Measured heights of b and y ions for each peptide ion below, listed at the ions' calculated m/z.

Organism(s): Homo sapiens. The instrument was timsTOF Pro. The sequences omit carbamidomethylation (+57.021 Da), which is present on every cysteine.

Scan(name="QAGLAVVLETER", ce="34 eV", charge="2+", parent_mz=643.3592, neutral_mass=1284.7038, peakList=[(257.124, 81, "b3"), (370.208, 71, "b4"), (405.209, 85, "y3"), (647.336, 41, "y5"), (746.404, 69, "y6"), (752.466, 32, "b8"), (845.473, 69, "y7"), (916.510, 100, "y8"), (1086.615, 60, "y10")])

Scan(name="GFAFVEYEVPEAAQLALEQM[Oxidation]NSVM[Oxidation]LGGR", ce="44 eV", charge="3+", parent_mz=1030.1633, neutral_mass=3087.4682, peakList=[(232.140, 33, "y2"), (276.134, 69, "b3"), (289.162, 87, "y3"), (402.246, 35, "y4"), (423.203, 100, "b4"), (425.216, 20, "y8^2"), (522.271, 64, "b5"), (549.281, 47, "y5"), (562.763, 73, "y10^2"), (648.350, 14, "y6"), (651.314, 43, "b6"), (683.826, 56, "y12^2"), (735.382, 49, "y7"), (814.377, 30, "b7"), (849.425, 34, "y8"), (875.435, 21, "y16^2"), (943.420, 25, "b8"), (975.475, 38, "y18^2"), (996.460, 46, "y9"), (1024.001, 63, "y19^2"), (1042.488, 92, "b9"), (1073.535, 51, "y20^2"), (1124.519, 31, "y10"), (1138.057, 25, "y21^2"), (1219.588, 35, "y22^2"), (1253.561, 34, "y11"), (1339.620, 13, "b12"), (1366.645, 24, "y12"), (1437.682, 6, "y13")])

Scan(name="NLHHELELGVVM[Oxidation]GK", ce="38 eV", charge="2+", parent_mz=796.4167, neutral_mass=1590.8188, peakList=[(351.170, 75, "y3"), (365.193, 100, "b3"), (450.238, 41, "y4"), (502.252, 34, "b4"), (549.307, 30, "y5"), (606.328, 16, "y6"), (631.295, 24, "b5"), (719.412, 45, "y7"), (744.379, 40, "b6"), (848.455, 6, "y8"), (873.421, 15, "b7"), (961.539, 36, "y9"), (986.505, 24, "b8"), (1043.527, 5, "b9"), (1090.581, 12, "y10"), (1142.595, 24, "b10"), (1227.640, 26, "y11"), (1241.664, 18, "b11")])

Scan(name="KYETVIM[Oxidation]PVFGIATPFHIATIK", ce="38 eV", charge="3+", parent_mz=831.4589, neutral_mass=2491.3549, peakList=[(292.166, 20, "b2"), (341.716, 45, "y6^2"), (361.245, 29, "y3"), (367.708, 54, "b6^2"), (415.250, 37, "y7^2"), (432.282, 42, "y4"), (441.225, 56, "b7^2"), (463.777, 53, "y8^2"), (489.752, 100, "b8^2"), (514.300, 81, "y9^2"), (522.256, 20, "b4"), (539.286, 31, "b9^2"), (545.366, 45, "y5"), (612.820, 42, "b10^2"), (621.324, 44, "b5"), (634.872, 55, "y12^2"), (641.331, 29, "b11^2"), (682.425, 60, "y6"), (697.873, 21, "b12^2"), (708.406, 19, "y13^2"), (733.392, 43, "b13^2"), (734.408, 33, "b6"), (806.466, 29, "y15^2"), (829.493, 55, "y7"), (832.442, 45, "b15^2"), (879.984, 40, "y16^2"), (881.444, 18, "b7"), (926.546, 42, "y8"), (936.526, 42, "y17^2"), (978.496, 7, "b8"), (1027.594, 25, "y9"), (1077.565, 32, "b9"), (1098.631, 40, "y10"), (1101.106, 41, "y20^2"), (1117.090, 29, "b20^2"), (1224.633, 27, "b10"), (1268.736, 14, "y12"), (1415.805, 15, "y13")])

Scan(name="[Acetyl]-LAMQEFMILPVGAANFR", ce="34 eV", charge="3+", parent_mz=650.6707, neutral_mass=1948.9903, peakList=[(358.180, 14, "b3"), (416.227, 28, "y8^2"), (436.230, 17, "y3"), (472.769, 9, "y9^2"), (486.238, 67, "b4"), (507.267, 12, "y4"), (578.305, 19, "y5"), (615.281, 100, "b5"), (635.326, 81, "y6"), (734.394, 68, "y7"), (762.349, 66, "b6"), (831.447, 61, "y8"), (893.390, 23, "b7"), (944.531, 11, "y9"), (1006.474, 8, "b8"), (1057.615, 12, "y10"), (1119.558, 5, "b9")])

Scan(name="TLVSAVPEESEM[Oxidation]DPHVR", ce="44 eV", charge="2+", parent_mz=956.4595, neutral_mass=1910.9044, peakList=[(215.139, 11, "b2"), (274.187, 24, "y2"), (314.207, 42, "b3"), (401.239, 48, "b4"), (472.277, 100, "b5"), (508.299, 68, "y4"), (571.345, 90, "b6"), (623.326, 22, "y5"), (668.398, 24, "b7"), (770.361, 19, "y6"), (797.440, 13, "b8"), (899.404, 29, "y7"), (926.483, 5, "b9"), (986.436, 17, "y8"), (1115.479, 25, "y9"), (1341.574, 64, "y11"), (1440.642, 19, "y12"), (1598.712, 15, "y14")])

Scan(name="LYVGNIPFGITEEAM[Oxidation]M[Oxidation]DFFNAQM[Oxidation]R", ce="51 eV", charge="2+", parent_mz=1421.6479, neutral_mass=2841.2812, peakList=[(277.155, 100, "b2"), (450.213, 86, "y3"), (521.250, 83, "y4"), (547.287, 88, "b5"), (635.293, 53, "y5"), (660.372, 86, "b6"), (757.424, 18, "b7"), (904.493, 86, "b8"), (929.430, 35, "y7"), (961.514, 59, "b9"), (1074.598, 38, "b10"), (1191.492, 33, "y9"), (1304.688, 38, "b12"), (1504.768, 39, "b14")])